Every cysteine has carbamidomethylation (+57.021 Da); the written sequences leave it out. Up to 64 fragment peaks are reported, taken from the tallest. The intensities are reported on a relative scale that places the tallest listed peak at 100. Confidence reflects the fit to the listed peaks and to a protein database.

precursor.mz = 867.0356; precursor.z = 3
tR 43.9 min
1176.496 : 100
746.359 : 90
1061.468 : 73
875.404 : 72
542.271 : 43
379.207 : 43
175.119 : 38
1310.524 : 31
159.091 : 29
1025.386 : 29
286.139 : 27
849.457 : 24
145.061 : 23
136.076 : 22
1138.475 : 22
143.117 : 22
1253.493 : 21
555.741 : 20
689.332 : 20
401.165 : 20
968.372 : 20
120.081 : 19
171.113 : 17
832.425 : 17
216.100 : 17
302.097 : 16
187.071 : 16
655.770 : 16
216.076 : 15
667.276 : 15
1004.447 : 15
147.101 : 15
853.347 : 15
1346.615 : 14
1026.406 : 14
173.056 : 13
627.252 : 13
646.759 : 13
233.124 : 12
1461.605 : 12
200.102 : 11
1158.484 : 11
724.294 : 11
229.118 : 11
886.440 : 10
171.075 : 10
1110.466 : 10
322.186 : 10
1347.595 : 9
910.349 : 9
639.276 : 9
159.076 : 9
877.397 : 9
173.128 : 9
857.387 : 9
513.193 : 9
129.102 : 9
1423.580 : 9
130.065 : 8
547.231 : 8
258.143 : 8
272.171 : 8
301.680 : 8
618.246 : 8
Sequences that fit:
* SGAQGEHGEDGLDGLDGEEGFYGFR, probability 0.99
Chemical formula: C110H155N31O43
Calculated mass: 2598.0895 Da
Precursor error: -1.7 ppm
Intensity explained: 78%
Bond coverage: 20 of 24
Protein: Collagen alpha-5(VI) chain (Col6a5, A6H584)
Residues: 1489-1513
Observed mass: 2598.085 Da
Cleavage: one end was not made by the enzyme
Residues whose order the peaks leave open: S1-G2, Q4-H7
Fragment ions:
imm(F): 120.081
imm(Y): 136.076
GL-CO internal: 143.117
b2: 145.061
GE-CO internal: 159.076
GL internal: 171.113
DG internal: 173.056
y1: 175.119
GE internal: 187.071
AQ internal: 200.102
b3: 216.100
LD internal: 229.118
DGL internal: 286.139
GED internal: 302.097
y2: 322.186
y3: 379.207
DGLD internal: 401.165
b11++: 513.193
y4: 542.271
b13-H2O++: 618.246
b13++: 627.252
b14-H2O++: 646.759
b14++: 655.770
b7: 667.276
y5: 689.332
b8: 724.294
y6: 746.359
b9: 853.347
y7-H2O: 857.387
y7: 875.404
b10: 968.372
y8: 1004.447
b11: 1025.386
y9: 1061.468
b12: 1138.475
y10-H2O: 1158.484
y10: 1176.496
b13: 1253.493
b14: 1310.524
y12: 1346.615
y13: 1461.605

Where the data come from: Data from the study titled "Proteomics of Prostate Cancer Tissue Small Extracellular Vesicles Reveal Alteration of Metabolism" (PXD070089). Species: Mus musculus. Recorded for this sample: material: prostate tissue small extracellular vesicles; extract: ultracentrifugation with iodixanol density cushion. Proteins were subjected to digestion with trypsin. MS2 spectra: HCD, acquired on Q Exactive HF.